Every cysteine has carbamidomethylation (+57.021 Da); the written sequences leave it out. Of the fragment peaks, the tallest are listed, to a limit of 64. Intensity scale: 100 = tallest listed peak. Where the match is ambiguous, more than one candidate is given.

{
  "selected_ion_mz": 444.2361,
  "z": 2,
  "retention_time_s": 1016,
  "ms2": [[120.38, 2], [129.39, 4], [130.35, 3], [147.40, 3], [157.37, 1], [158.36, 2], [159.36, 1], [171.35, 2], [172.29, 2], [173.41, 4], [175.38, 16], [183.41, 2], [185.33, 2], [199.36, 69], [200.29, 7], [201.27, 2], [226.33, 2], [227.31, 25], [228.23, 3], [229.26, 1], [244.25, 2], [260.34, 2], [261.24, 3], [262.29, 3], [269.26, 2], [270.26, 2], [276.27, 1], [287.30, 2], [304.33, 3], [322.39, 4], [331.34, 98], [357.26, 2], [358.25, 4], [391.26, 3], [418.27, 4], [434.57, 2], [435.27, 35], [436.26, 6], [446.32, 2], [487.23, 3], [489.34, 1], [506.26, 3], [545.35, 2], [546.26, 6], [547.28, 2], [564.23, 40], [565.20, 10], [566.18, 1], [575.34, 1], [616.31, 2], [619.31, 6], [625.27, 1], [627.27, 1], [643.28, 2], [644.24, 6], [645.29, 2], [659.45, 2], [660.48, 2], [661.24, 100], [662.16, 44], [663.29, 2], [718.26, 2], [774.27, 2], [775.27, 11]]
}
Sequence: LLPEMER
Est. probability: 99%
Molecular formula: C38H66N10O12S | Mass error: -0.7 ppm | Backbone bonds with an ion: 4 of 6 | Protein match: Integrator complex subunit 3 (IntS3, Q7PLS8) | Location: 282-288 | Order not shown by the fragments: E4-M5
Explained peaks: y(1) 175.38, a(2) 199.36, b(2) 227.31, y(2)-NH3 287.30, y(2) 304.33, y(5)++ 331.34, y(3)-NH3 418.27, y(4)-H2O 546.26, y(4) 564.23, y(4) 13C 565.20, y(5)-H2O 643.28, y(5) 661.24, y(5) 13C 662.16

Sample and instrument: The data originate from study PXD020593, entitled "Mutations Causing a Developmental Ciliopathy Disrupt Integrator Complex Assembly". Species in the dataset: Drosophila melanogaster and Homo sapiens. Proteins were proteolysed with trypsin. Run on Orbitrap Fusion. Expect fragment mass errors of up to 0.5 m/z.